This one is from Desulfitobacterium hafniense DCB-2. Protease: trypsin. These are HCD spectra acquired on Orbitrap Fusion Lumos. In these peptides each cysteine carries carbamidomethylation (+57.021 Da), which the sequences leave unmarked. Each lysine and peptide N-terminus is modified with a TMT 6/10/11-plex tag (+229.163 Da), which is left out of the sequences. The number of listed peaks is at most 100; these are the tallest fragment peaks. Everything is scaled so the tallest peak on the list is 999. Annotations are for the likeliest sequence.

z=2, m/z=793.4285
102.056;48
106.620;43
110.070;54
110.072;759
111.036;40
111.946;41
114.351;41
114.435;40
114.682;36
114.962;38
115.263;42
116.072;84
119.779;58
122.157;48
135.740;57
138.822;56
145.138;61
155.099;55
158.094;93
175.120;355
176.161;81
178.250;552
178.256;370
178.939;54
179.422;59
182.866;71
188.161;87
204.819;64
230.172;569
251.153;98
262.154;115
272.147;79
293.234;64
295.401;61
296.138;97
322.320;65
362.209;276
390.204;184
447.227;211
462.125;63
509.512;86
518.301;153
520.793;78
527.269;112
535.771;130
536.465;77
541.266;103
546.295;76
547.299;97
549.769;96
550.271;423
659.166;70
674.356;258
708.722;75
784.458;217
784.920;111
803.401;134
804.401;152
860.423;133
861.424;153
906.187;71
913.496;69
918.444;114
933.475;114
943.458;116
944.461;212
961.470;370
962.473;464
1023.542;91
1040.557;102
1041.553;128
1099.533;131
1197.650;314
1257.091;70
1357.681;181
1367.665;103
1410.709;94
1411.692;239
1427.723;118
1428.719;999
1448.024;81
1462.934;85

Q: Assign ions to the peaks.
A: immonium E = 102.056, immonium H = 110.072, y1-NH3 = 158.094, y1 = 175.120, whole tag = 230.172, y2 = 262.154, int GTH = 296.138, a1 = 362.209, b1 = 390.204, b2 = 447.227, a3 = 518.301, b3 = 546.295, b8++ = 549.769, b4 = 674.356, precursor-NH3++ = 784.920, b5 = 803.401, b6 = 860.423, a7 = 933.475, b7-H2O = 943.458, b7 = 961.470, y9 = 1040.557, y9 isotope = 1041.553

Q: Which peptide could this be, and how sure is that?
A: CGVQEGTHLLSR (confident, 99%)

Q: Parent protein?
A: FMN-binding domain protein (Dhaf_0717, B8FVZ5), residues 269 to 280.

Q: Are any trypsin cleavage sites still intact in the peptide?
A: None were missed.

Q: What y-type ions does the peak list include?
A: y1, y2 and y9.